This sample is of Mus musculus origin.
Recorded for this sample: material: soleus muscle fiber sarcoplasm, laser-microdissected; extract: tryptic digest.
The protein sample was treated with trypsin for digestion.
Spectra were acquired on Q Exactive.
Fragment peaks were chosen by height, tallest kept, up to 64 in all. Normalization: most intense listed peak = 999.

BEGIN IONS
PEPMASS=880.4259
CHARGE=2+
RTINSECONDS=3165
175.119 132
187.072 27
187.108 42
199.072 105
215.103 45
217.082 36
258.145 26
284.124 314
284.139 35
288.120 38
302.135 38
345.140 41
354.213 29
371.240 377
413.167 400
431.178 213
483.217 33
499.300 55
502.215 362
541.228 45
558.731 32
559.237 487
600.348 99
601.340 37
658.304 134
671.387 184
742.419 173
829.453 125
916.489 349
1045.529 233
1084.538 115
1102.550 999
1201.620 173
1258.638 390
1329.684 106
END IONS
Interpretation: [Formyl]-SVSEAGVGESSAATQPVR, 85% or anything else, 15%
Mass error: -0.7 ppm
Intensity explained: 97%
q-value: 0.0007
Order not fixed by the main ion series: S1-V2, P16-V17
Ion assignments:
175.119  y1
187.072  int. GE
187.108  a2
199.072  int. SE-H2O
215.103  b2
217.082  int. SE
284.124  b3-H2O
288.120  int. SEA
302.135  b3
345.140  int. SEAG
354.213  y3-NH3
371.240  y3
413.167  b4-H2O
431.178  b4
499.300  y4
502.215  b5
541.228  b6-H2O
559.237  b6
600.348  y5
658.304  b7
671.387  y6
742.419  y7
829.453  y8
916.489  y9
1045.529  y10
1084.538  y11-H2O
1102.550  y11
1201.620  y12
1258.638  y13
1329.684  y14